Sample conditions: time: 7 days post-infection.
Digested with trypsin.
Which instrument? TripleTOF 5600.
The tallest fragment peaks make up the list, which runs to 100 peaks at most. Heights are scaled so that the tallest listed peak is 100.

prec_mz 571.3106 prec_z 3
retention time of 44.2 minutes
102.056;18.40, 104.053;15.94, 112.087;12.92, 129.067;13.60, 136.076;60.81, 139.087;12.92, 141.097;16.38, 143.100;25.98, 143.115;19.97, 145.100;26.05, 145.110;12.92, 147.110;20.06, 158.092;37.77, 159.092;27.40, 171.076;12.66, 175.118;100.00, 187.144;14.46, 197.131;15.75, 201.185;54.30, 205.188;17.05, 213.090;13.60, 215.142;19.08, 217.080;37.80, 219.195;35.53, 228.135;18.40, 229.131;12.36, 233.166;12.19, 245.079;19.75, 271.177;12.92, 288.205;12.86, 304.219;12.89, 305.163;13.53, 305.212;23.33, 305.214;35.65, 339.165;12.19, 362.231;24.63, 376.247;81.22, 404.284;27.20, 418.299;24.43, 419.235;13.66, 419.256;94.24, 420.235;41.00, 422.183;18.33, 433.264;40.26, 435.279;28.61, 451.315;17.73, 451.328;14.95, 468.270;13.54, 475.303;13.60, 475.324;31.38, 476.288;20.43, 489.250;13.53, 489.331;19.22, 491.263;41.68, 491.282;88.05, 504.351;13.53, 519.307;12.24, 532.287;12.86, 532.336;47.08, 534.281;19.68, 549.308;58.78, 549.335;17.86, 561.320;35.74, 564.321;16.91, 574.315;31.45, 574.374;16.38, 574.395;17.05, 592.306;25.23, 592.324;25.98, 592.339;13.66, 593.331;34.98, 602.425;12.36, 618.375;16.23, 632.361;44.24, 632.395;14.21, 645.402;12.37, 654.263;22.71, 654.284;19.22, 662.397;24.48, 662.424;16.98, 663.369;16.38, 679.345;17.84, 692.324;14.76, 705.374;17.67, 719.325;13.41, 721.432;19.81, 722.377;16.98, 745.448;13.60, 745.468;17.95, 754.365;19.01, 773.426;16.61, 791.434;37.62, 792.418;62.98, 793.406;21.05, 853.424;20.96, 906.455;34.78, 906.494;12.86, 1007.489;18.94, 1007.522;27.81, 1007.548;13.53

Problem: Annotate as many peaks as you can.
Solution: {"175.12": "y1 +R", "288.21": "y2 +L", "435.28": "y3 +F", "549.31": "y4 +N", "662.40": "y5 +I", "791.43": "y6 +E", "906.46": "y7 +D", "1007.52": "y8 +T", "376.25": "b1 +[iTRAQ8plex]-A", "491.28": "b2 +D", "592.32": "b3 +T", "158.09": "y1-NH3", "271.18": "y2-NH3", "532.29": "y4-NH3", "773.43": "y6-H2O", "574.32": "b3-H2O", "564.32": "a3", "102.06": "immonium E", "112.09": "immonium R-NH3", "305.21": "whole tag"}

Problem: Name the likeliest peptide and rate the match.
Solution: [iTRAQ8plex]-ADTLTDEINFLR - very strong

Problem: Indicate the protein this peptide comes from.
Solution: Keratin, type II cytoskeletal 6A (KRT6A, P02538, Homo sapiens), residues 288 to 299 (shared; other genes: 1).

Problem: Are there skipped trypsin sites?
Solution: Zero.

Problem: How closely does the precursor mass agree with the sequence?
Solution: Calculated m/z: 571.3104; error: +0.3 ppm.

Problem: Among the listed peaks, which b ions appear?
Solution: b1, b2 and b3.